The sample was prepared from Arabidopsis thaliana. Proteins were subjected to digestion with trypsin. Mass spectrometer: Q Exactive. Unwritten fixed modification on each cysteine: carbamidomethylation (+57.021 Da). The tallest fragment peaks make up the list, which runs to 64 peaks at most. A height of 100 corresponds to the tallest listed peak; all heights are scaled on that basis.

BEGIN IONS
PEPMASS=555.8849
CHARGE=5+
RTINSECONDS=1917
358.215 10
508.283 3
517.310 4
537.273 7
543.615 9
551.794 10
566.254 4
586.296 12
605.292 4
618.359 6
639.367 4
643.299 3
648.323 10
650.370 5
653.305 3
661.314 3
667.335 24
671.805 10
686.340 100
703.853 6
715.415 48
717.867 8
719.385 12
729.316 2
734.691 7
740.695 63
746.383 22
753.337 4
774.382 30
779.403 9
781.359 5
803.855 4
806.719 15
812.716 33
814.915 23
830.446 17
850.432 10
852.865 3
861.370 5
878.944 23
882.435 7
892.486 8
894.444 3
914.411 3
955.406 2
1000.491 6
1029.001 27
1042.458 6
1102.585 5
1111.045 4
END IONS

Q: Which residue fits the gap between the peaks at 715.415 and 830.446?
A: Delta = 115.031; match: aspartate (D) (residue mass 115.027).

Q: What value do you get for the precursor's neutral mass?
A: 2774.388 Da, which is the difference m/z − 1.00728 multiplied by 5.

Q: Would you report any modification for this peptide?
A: No reportable modification.

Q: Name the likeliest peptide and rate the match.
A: IIIDTYGGWGAHGGGAFSGKDPTKVDR, probability 0.99

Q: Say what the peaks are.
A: y6 2+ (358.215), y9 2+ (508.283), y4 (517.310), y16 3+ (543.615), y10 2+ (551.794), y18 3+ (586.296), y5 (618.359), y19 3+ (648.323), y20 3+ (667.335), y21 3+ (686.340), y6 (715.415), y14 2+ (717.867), y22 3+ (740.695), y15 2+ (746.383), y23 3+ (774.382), y24 3+ (812.716), y16 2+ (814.915), y7 (830.446), y17 2+ (850.432), y18 2+ (878.944), y20 2+ (1000.491), y21 2+ (1029.001), y10 (1102.585)

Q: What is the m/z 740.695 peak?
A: The ion y22 3+ gives the peak at m/z 740.695; it corresponds to the last 22 residues (YGGWGAHGGGAFSGKDPTKVDR), charge 3+.

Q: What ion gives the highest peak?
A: Identity of m/z 686.340: y21 3+ - the last 21 residues (GGWGAHGGGAFSGKDPTKVDR), charge 3+.